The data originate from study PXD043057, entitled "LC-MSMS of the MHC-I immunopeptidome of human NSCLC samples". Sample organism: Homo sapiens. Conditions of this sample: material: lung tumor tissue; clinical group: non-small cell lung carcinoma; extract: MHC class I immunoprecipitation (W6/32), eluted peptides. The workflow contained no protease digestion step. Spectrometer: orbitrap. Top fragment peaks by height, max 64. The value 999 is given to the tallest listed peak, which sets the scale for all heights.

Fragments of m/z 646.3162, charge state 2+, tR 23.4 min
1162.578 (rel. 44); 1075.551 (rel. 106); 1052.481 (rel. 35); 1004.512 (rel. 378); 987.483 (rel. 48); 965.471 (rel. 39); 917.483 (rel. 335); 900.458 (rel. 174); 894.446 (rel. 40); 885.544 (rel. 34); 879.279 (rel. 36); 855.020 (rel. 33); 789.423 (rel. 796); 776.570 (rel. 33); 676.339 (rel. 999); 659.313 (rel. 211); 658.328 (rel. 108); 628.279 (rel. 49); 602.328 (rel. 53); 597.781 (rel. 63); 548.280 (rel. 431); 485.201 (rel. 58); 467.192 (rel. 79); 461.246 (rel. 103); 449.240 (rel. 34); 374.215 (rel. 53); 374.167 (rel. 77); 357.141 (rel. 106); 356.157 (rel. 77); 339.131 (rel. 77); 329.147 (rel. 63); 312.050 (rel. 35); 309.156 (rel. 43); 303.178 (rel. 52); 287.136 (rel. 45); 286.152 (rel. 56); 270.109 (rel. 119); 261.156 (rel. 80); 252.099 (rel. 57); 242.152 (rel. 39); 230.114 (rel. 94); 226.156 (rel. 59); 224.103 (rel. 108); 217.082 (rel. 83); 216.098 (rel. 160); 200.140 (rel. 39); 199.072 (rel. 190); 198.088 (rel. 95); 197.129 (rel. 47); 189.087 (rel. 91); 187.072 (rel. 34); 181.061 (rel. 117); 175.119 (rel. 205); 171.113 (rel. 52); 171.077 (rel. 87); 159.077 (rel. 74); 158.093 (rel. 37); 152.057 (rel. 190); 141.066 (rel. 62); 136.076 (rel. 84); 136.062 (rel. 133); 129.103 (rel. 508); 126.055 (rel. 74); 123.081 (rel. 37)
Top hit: ESASQIQSSAQR
Est. probability: 99%
Elemental formula: C50H86N18O22
Matched intensity: 67%
Cleavages seen: 11 of 11
From protein: Laminin subunit beta-3 (LAMB3, Q13751)
Location: 858-869
Organism: Homo sapiens
Residues whose order the peaks leave open: none
What each peak is: {"175.12": "y1", "303.18": "y2", "374.22": "y3", "461.25": "y4", "548.28": "y5", "676.34": "y6", "789.42": "y7", "917.48": "y8", "1004.51": "y9", "1075.55": "y10", "1162.58": "y11", "217.08": "b2", "158.09": "y1-NH3", "286.15": "y2-NH3", "658.33": "y6-H2O", "659.31": "y6-NH3", "900.46": "y8-NH3", "987.48": "y9-NH3", "199.07": "b2-H2O", "270.11": "b3-H2O", "357.14": "b4-H2O", "485.20": "b5-H2O", "189.09": "a2", "141.07": "SA-H2O internal", "159.08": "SA internal", "198.09": "SQ-H2O internal", "216.10": "SQ internal", "242.15": "QI internal", "287.14": "ASQ internal", "374.17": "SASQ internal"}